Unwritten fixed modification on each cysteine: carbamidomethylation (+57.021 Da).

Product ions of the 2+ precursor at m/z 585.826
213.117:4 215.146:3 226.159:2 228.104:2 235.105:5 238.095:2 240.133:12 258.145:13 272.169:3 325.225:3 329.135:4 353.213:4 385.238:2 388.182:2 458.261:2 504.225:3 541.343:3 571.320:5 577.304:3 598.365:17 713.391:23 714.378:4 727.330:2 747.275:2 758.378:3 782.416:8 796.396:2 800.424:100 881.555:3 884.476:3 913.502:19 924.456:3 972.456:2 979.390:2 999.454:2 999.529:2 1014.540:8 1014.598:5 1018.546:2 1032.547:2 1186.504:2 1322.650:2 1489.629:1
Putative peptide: LLSGSVQDPVR (confidence 0.30)
Peak labels:
213.117 4 unassigned
215.146 3 unassigned
226.159 2 unassigned
228.104 2 unassigned
235.105 5 unassigned
238.095 2 unassigned
240.133 12 internal LSG-H2O
258.145 13 internal LSG
272.169 3 unassigned
325.225 3 unassigned
329.135 4 unassigned
353.213 4 b4-H2O
385.238 2 unassigned
388.182 2 unassigned
458.261 2 b5
504.225 3 unassigned
541.343 3 unassigned
571.320 5 unassigned
577.304 3 precursor-NH3++
598.365 17 unassigned
713.391 23 y6
714.378 4 unassigned
727.330 2 unassigned
747.275 2 unassigned
758.378 3 unassigned
782.416 8 b8-H2O
796.396 2 unassigned
800.424 100 b8
881.555 3 unassigned
884.476 3 unassigned
913.502 19 unassigned
924.456 3 unassigned
972.456 2 unassigned
979.390 2 unassigned
999.454 2 unassigned
999.529 2 unassigned
1014.540 8 unassigned
1014.598 5 unassigned
1018.546 2 unassigned
1032.547 2 unassigned
1186.504 2 unassigned
1322.650 2 unassigned
1489.629 1 unassigned

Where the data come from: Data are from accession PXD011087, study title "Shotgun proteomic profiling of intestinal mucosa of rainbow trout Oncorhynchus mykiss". Biological source: Oncorhynchus mykiss. Conditions of this sample: material: posterior intestinal mucosa; treatment: Yersinia ruckeri biotype 1 (CSF007-82) bath exposure; time: 3 days post exposure; extract: FASP tryptic digest. Protease for the digest: trypsin. Acquired on TripleTOF 5600.